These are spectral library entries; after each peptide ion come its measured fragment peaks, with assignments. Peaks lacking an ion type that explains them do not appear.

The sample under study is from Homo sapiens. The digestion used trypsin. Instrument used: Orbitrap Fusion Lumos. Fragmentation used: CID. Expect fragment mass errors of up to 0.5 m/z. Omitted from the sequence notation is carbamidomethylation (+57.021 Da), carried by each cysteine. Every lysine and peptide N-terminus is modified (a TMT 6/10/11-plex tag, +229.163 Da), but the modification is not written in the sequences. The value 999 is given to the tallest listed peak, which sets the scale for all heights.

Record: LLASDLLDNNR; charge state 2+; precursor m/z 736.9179
315.30 97 a1
343.32 264 b1
386.24 141 y3-NH3
403.27 793 y3
456.41 271 b2
501.35 42 y4-NH3
518.35 80 y4
527.41 240 b3
613.48 53 y5-H2O
614.48 117 b4
631.32 84 y5
632.28 43 y5 M+1
727.89 358 precursor-H2O^2
729.52 744 b5
744.48 613 y6
842.60 222 b6
859.47 63 y7
946.50 217 y8
955.71 235 b7
1017.64 359 y9
1018.57 35 y9 M+1
1070.74 999 b8
1113.64 34 y10-NH3
1130.72 442 y10
1184.76 56 b9
1298.79 91 b10
Estimated confidence: 0.99

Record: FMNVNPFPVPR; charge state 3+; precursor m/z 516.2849
272.22 32 y2
356.81 543 y6^2
361.27 245 b4^2
413.83 218 y7^2
418.28 300 b5^2
463.30 33 y8^2
466.83 481 b6^2
468.33 999 y4
469.31 85 y4 M+1
510.57 155 precursor-H2O^3
540.39 321 b7^2
615.42 117 y5
622.41 293 b3
623.41 31 b3 M+1
638.42 22 b9^2
712.53 628 y6
713.46 77 y6 M+1
721.50 298 b4
722.49 21 b4 M+1
826.49 37 y7
835.49 499 b5
836.45 64 b5 M+1
1079.66 21 b7
Estimated confidence: 0.99

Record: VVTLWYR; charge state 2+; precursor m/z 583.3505
175.20 121 y1
301.26 168 a1
321.22 252 y2-NH3
329.29 387 b1
428.38 253 b2
507.31 182 y3-NH3
524.31 120 y3
529.38 296 b3
530.41 67 b3 M+1
574.42 572 precursor-H2O^2
624.50 196 b4-H2O
637.38 87 y4
642.53 812 b4
738.48 341 y5
800.56 147 a5
828.62 999 b5
837.54 971 y6
963.69 113 a6
991.66 513 b6
Estimated confidence: 0.99

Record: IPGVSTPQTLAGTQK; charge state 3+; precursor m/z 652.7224
343.29 483 b1
376.30 428 y1
469.36 165 a3
504.46 201 y2
546.93 183 b9-H2O^2
555.81 209 b9^2
578.09 229 y9-H2O^2
587.07 129 y9^2
596.48 143 b4
603.47 999 b10-H2O^2
605.41 181 y3
612.38 280 b10^2
628.60 61 y10-H2O^2
638.93 275 b11-H2O^2
662.47 449 y4
663.28 49 y4 M+1
676.48 125 b12^2
683.51 52 b5
715.51 313 y5-H2O
717.88 92 b13-H2O^2
726.93 291 b13^2
733.56 259 y5
782.16 130 b14-H2O^2
784.54 214 b6
791.05 135 b14^2
798.56 80 y14-H2O^2
807.44 48 y14^2
863.53 81 b7-H2O
1009.66 53 b8
1110.75 51 b9
1223.89 57 b10
1294.86 52 b11
Estimated confidence: 0.99

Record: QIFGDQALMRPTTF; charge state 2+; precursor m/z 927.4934
330.31 114 a1
358.29 371 b1
359.27 82 b1 M+1
443.44 83 a2
471.43 264 b2
472.43 95 b2 M+1
618.52 190 b3
619.52 93 b3 M+1
621.45 86 y5
752.54 111 y6
790.59 999 b5
865.64 76 y7
918.90 136 precursor-H2O^2
989.71 150 b7
1047.67 183 y9-NH3
1048.66 151 y9-NH3 M+1
1064.74 649 y9
1102.77 146 b8
1233.80 99 b9
1236.81 186 y11
1383.79 172 y12
1496.89 97 y13
Estimated confidence: 0.99